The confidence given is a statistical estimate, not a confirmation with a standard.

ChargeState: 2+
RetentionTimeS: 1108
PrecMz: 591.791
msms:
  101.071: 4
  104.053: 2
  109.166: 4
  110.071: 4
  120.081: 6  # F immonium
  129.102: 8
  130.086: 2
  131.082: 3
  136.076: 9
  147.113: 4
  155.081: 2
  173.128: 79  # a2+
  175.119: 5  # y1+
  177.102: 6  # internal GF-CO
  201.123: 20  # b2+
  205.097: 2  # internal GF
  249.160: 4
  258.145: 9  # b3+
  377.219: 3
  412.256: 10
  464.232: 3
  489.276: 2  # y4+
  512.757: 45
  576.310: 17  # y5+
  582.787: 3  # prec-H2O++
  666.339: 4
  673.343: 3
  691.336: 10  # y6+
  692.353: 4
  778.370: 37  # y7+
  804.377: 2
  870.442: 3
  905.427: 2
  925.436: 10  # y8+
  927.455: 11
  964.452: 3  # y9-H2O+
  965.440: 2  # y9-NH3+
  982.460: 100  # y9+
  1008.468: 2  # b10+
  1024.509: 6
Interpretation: TVGFSDSSNIR
Confidence: 99%
Formula: C49H79N15O19
Calculated monoisotopic mass: 1181.5677 Da
Cleavages seen: 7 of 10
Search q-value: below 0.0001
Neutral mass: 1181.567 Da
Order taken from the database: T1-V2, S8-I10

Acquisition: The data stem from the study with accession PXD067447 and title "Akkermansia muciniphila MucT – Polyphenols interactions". Organism: Akkermansia muciniphila ATCC BAA-835. Recorded for this sample: strain: MucT (ATCC BAA-835); material: cells; medium: basal medium; treatment: vehicle control; time: 21 h. Protein cleavage by trypsin. MS2 spectra: HCD, acquired on Orbitrap Exploris 480.